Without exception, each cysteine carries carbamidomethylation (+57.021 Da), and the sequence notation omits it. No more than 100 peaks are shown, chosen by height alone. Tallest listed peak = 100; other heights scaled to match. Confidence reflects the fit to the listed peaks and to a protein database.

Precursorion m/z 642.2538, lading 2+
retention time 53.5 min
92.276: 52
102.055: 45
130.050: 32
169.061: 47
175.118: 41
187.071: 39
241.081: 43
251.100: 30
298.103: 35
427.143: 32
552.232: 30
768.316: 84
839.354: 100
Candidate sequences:
  EGEEADTDFDR	99%
Modifications: none
Molecular formula: C51H74N14O25
Explained intensity: 74%
Bond coverage: 5 of 10
Measured neutral mass: 1282.493 Da
Explained peaks:
839.354,y7
768.316,y6
169.061,b2-H2O
102.055,a1
175.118,y1
187.071,b2
298.103,b3-H2O
427.143,b4-H2O
552.232,y4

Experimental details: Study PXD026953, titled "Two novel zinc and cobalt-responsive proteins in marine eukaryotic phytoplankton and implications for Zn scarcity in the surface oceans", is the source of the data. The study asks how marine diatoms respond at the proteome level to scarce zinc and cobalt, and identifies two Zn/Co responsive proteins (ZCRP-A and ZCRP-B). In this dataset, Thalassiosira pseudonana cultures grown with added zinc (no cobalt) or with a range of added cobalt (no zinc) were analysed by label-free global proteomics. Conditions of this sample: organism: Thalassiosira pseudonana; strain: CCMP1335; material: whole cells; treatment: zinc added (no cobalt); time: log phase; medium: EDTA-buffered trace metal seawater medium. The peptides result from digestion with trypsin. Instrument used: Q Exactive.